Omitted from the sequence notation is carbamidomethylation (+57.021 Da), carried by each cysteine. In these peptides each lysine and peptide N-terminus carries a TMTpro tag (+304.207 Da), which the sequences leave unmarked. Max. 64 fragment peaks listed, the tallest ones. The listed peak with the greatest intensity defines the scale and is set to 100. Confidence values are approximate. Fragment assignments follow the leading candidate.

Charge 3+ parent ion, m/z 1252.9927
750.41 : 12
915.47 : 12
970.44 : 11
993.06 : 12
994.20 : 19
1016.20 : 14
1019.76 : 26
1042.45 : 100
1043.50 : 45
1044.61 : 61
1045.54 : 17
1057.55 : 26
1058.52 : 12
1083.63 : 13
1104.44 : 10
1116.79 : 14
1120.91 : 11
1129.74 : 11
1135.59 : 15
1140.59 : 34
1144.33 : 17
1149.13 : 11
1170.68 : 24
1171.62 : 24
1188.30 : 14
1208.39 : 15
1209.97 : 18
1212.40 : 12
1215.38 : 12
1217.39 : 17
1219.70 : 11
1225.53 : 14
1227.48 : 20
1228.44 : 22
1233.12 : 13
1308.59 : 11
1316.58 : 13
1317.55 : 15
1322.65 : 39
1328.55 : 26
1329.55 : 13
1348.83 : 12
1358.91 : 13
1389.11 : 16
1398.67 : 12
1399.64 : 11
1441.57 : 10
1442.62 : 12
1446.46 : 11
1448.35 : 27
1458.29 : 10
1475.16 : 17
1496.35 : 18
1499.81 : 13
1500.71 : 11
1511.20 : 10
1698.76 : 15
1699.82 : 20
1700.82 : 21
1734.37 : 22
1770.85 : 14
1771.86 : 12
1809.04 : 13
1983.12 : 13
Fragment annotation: b6 915.47, b19++ 993.06, y16++ 994.20, y6 1042.45, y6 isotope 1043.50, b8 1057.55, b8 isotope 1058.52, b22-H2O++ 1149.13, b9 or y7 1170.68, y8 1227.48, y9 1328.55, y9 isotope 1329.55, b26-H2O++ 1348.83, b11 1398.67, b11 isotope 1399.64, y10 1441.57, b12 1499.81, b12 isotope 1500.71, b15 1698.76
Best match: SNPAIQAAIDLTAGAAGGTACVLTGQPFDTMK picked at isotope +1 (90%)
Modifications: only the fixed ones
Molecular formula: C150[13C]14H269N39[15N]4O52S2
Matched intensity: 35%
Neutral mass: 3755.956 Da (M+1 peak)

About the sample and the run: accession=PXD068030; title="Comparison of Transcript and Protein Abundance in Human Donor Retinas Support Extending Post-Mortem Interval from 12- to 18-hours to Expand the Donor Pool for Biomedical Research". Source species: Homo sapiens. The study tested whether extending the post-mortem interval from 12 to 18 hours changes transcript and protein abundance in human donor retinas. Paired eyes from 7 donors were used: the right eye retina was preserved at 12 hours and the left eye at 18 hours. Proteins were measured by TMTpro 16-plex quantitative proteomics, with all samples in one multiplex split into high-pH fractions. Conditions of this sample: material: retina (macular punch inferior to fovea); mixed in multiplex: post-mortem interval 12 h and 18 h, 7 donors; fraction: high pH fraction 34% acetonitrile. The sample was digested using trypsin. The peptide ions were fragmented by CID; the mass spectrometer was Orbitrap Eclipse. Fragment masses are of low resolution, good to about 0.5 m/z.